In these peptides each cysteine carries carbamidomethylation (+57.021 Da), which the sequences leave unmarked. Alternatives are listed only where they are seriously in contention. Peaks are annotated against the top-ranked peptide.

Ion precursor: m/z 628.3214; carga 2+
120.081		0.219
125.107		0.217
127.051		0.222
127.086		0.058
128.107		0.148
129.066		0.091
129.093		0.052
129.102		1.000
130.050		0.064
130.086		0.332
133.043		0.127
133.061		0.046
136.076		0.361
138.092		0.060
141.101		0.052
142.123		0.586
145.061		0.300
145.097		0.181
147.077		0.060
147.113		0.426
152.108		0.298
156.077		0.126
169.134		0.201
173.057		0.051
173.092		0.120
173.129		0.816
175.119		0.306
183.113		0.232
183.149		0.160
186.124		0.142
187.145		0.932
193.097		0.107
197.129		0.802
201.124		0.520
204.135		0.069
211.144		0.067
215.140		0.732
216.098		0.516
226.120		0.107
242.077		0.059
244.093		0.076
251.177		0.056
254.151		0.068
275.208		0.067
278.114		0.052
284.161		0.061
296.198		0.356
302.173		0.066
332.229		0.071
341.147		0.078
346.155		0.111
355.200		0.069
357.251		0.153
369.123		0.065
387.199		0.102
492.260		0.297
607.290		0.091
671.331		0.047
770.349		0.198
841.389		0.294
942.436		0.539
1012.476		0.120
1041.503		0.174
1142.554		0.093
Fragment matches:
| m/z | ion |
|---|---|
| 129.102 | y1-H2O |
| 130.086 | y1-NH3 |
| 133.043 | imm(C(cam)) |
| 136.076 | imm(Y) |
| 145.097 | int TA-CO |
| 147.113 | y1 |
| 173.092 | int TA |
| 173.129 | int TV-CO |
| 183.113 | int TV-H2O |
| 186.124 | int GK |
| 187.145 | a2 |
| 197.129 | b2-H2O |
| 201.124 | int TV |
| 215.140 | b2 |
| 275.208 | y2 |
| 284.161 | int TVT-H2O |
| 296.198 | b3-H2O |
| 302.173 | int TVT |
| 332.229 | y3 |
| 346.155 | int CGK |
| 492.260 | y4 |
| 607.290 | y5 |
| 770.349 | y6 |
| 841.389 | y7 |
| 942.436 | y8 |
| 1041.503 | y9 |
| 1142.554 | y10 |
Possible identities:
- LTVTAYDCGKK: firm, 99%
Mods: only the fixed ones
Chemical formula: C54H90N14O18S
Calculated monoisotopic mass: 1254.6278 Da
Explained intensity: 64%
Bond coverage: 10 of 10
Protein match: Calsyntenin-1 (CLSTN1, O94985)
Position in protein: 235-245
Residues the ladder does not order: none

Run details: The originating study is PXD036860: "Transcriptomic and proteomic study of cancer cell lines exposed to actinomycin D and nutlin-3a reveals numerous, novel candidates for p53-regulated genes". The biological material was derived from Homo sapiens. Proteolysis was carried out with trypsin. MS/MS on Q Exactive, fragmentation by HCD.